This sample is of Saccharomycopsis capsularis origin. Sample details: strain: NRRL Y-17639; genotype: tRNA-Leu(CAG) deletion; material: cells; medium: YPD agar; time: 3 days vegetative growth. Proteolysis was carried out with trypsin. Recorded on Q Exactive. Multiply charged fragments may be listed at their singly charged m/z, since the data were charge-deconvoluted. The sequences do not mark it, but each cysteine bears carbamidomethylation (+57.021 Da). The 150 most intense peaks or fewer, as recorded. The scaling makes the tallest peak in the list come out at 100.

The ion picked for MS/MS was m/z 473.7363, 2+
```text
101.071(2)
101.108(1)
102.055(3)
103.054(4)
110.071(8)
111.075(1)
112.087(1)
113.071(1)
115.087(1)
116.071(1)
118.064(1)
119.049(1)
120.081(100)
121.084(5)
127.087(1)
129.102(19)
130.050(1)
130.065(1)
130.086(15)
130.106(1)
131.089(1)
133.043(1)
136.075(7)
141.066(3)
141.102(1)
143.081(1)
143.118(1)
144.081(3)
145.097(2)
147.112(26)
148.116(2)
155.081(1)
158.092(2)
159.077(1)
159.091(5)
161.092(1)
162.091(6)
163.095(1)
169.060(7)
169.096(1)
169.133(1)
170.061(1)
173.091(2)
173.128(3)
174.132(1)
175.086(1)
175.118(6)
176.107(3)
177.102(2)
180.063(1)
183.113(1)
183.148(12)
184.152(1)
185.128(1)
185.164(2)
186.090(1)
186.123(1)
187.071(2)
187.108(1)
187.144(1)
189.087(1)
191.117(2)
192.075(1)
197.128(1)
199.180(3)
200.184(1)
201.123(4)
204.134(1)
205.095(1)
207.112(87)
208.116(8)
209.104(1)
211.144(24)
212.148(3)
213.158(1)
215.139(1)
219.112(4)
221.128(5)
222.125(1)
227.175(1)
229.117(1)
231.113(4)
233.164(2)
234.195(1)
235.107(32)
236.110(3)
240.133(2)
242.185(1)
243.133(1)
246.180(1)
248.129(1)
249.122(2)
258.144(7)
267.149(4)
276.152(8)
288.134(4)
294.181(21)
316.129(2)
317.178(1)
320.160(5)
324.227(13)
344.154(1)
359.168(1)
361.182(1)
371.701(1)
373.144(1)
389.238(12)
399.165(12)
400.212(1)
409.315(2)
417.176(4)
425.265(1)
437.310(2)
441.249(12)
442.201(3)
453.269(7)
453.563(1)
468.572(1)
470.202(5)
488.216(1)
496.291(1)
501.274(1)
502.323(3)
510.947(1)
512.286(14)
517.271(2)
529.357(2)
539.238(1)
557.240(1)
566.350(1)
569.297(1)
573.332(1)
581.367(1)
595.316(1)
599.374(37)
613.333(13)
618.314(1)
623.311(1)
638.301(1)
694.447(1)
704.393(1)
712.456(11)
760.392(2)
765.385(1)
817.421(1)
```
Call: EGFTAFFK
Conf.: confident, 99%
Molecular formula: C47H63N9O12
Calculated monoisotopic mass: 945.4596 Da
Matched intensity: 36%
Neutral mass: 945.458 Da
Peptide ends: one end was not made by the enzyme
Residues the ladder does not order: none
What each peak is: 147.112 y1, 294.181 y2, 441.249 y3, 512.286 y4, 613.333 y5, 817.421 y7, 187.071 b2, 129.102 y1-H2O, 130.086 y1-NH3, 371.701 y6-H2O(2+), 400.212 y7-H2O(2+), 169.060 b2-H2O, 316.129 b3-H2O, 417.176 b4-H2O, 488.216 b5-H2O, 102.055 a1, 159.077 a2, 320.160 internal FTA, 101.108 imm K, 120.081 imm F, 121.084 imm F M+1, 131.089 y1-NH3 M+1, 148.116 y1 M+1